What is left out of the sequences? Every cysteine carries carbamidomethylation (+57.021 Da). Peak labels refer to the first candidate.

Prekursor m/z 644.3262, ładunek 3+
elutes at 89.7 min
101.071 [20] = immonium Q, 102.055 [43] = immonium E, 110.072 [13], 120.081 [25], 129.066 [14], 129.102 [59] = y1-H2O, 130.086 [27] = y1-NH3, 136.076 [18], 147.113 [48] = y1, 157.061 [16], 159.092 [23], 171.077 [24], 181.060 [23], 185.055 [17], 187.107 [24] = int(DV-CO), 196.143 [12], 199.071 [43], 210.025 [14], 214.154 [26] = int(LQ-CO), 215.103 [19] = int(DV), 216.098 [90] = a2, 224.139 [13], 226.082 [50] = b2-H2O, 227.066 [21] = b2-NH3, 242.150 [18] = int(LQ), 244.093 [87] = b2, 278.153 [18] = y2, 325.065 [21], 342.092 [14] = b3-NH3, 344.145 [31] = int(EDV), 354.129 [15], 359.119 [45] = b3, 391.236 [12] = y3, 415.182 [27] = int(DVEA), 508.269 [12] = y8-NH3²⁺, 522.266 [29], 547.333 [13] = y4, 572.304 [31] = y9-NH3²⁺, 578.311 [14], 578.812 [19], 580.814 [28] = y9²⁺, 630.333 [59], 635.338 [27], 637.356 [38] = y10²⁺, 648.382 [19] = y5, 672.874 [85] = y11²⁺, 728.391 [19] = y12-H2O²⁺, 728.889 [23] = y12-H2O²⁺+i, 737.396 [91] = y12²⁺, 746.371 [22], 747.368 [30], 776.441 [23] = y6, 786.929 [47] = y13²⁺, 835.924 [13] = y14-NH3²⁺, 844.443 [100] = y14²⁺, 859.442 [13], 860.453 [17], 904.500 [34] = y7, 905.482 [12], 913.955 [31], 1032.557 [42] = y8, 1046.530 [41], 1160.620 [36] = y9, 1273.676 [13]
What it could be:
1) NEDVEALQQQQTRLMK (confidence 99%)
Modified residues: none
Calculated mass: 1929.9578 Da
Mass error: -0.5 ppm
Protein: RILP-like protein 1 (RILPL1, Q5EBL4)
Protein positions: 188-203
Residues the ladder does not order: N1-E2

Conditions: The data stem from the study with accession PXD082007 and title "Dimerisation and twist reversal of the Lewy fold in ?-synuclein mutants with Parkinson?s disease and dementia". The origin of the sample is Homo sapiens. Recorded for this sample: material: brain; extract: sarkosyl-insoluble fraction; clinical group: Parkinson's disease; method: label-free LC-MS/MS, Q Exactive Plus. The peptides come from proteins digested with trypsin. Tandem mass spectra were obtained by HCD.